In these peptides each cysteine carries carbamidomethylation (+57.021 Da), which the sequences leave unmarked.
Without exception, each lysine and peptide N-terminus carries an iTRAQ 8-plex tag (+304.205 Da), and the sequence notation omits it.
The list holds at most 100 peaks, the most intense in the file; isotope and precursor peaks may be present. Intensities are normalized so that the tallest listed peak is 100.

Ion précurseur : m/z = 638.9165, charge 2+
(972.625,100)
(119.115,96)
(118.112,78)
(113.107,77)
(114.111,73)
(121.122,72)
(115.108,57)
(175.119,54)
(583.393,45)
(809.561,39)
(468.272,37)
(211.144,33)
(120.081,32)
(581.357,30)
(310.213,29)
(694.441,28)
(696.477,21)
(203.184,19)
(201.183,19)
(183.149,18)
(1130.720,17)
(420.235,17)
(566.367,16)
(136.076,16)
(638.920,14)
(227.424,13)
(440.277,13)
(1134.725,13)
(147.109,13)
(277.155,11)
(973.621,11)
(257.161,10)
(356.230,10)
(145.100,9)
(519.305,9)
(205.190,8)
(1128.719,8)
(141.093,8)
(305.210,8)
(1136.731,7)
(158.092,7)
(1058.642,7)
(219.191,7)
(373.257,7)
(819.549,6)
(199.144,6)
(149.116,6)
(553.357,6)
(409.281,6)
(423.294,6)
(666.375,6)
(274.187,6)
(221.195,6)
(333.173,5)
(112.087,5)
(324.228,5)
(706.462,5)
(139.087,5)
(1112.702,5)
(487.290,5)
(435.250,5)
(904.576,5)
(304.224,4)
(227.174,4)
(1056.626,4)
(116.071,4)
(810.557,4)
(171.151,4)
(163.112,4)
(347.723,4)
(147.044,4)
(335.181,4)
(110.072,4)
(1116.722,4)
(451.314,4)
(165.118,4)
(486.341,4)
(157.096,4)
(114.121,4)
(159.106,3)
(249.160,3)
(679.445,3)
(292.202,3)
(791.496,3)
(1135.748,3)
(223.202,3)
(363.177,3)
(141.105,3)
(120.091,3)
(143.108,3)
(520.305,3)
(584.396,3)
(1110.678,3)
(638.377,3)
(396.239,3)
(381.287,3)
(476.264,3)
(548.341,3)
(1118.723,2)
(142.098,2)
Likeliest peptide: YLLPIVVR (confidence 99%)
Modified residues: only the fixed ones; Chemical formula: C55[13C]7H105N14[15N]O13; Calculated mass: 1275.8221 Da; Intensity explained: 62%; Bonds covered: 7 of 7; Measured neutral mass: 1275.818 Da; Residues whose order the peaks leave open: none
Peak labels: 119.115 -> tag reporter; 118.112 -> tag reporter; 113.107 -> tag reporter; 114.111 -> tag reporter; 121.122 -> tag reporter; 115.108 -> tag reporter; 175.119 -> y1; 583.393 -> y5; 809.561 -> y7; 468.272 -> b1; 581.357 -> b2; 310.213 -> int(PIV); 694.441 -> b3; 696.477 -> y6; 566.367 -> y5-NH3; 136.076 -> immonium Y; 638.920 -> parent(2+); 440.277 -> a1; 257.161 -> y2-NH3; 356.230 -> y3-NH3; 305.210 -> tag ion; 158.092 -> y1-NH3; 373.257 -> y3; 553.357 -> a2; 409.281 -> int(PIVV); 423.294 -> int(LPIV); 274.187 -> y2; 112.087 -> immonium R-NH3; 324.228 -> int(LLP); 904.576 -> b5; 486.341 -> y4; 114.121 -> tag reporter; 679.445 -> y6-NH3; 292.202 -> y5(2+); 791.496 -> b4; 584.396 -> y5 isotope

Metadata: Sample organism: Capra hircus. Sample details: strain: Anhui white goat; material: ovary; itraq mix: prepubertal and pubertal ovaries. Digestion of the proteins employed trypsin. Instrument of acquisition: Q Exactive HF.